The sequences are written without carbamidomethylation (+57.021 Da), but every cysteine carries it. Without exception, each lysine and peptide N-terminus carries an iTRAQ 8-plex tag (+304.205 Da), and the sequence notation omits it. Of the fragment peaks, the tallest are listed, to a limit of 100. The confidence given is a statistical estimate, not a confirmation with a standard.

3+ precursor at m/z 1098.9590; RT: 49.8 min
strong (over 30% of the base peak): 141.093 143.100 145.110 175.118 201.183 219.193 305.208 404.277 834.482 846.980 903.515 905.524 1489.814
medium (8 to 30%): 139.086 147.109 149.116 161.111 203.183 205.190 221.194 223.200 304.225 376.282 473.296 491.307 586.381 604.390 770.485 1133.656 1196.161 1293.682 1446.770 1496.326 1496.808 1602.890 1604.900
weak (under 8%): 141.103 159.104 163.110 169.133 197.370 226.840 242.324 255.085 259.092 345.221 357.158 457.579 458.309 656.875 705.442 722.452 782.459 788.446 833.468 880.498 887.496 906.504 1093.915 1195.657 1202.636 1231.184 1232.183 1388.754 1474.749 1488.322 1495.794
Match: VSLTEAPEKEIPVCYSILQALGLR
ID confidence: 0.99
Modified residues: only the fixed ones
Elemental formula: C134[13C]14H248N36[15N]2O43S
Monoisotopic mass: 3293.8519 Da
Error: +1.0 ppm
Intensity explained: 51%
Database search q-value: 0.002
Taxon: Microcystis aeruginosa
Order not fixed by the main ion series: P7-K9, P12-V13, Y15-I17, L18-A20, G22-L23
Peaks accounted for: 175.12 is y1; 305.21 is intact tag; 345.22 is y3; 357.16 is int PVC; 376.28 is a1; 404.28 is b1; 458.31 is y4; 473.30 is b2-H2O; 491.31 is b2; 586.38 is b3-H2O; 604.39 is b3; 705.44 is b4; 770.49 is y7; 782.46 is b9++; 834.48 is b5; 846.98 is b10++; 887.50 is b6-H2O; 903.52 is b11++; 905.52 is b6; 1133.66 is y10; 1195.66 is y18++; 1231.18 is y19++; 1293.68 is y11; 1489.81 is y13; 1495.79 is b22-NH3++; 1602.89 is y14

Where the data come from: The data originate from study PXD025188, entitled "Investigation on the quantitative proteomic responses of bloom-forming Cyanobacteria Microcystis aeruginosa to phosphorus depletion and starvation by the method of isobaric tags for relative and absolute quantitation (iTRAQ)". The biological source of the sample is Microcystis aeruginosa. Sample details: strain: FACHB-905; material: cells; medium: BG-11 with varied phosphorus; time: 7 days; mixed conditions: phosphorus 5.4 mg/L (2 replicates), 0.054 mg/L (3 replicates), 0 mg/L (3 replicates); fraction: SCX fraction 9. Proteolysis was carried out with trypsin. Instrument: Q Exactive HF; fragmentation: HCD.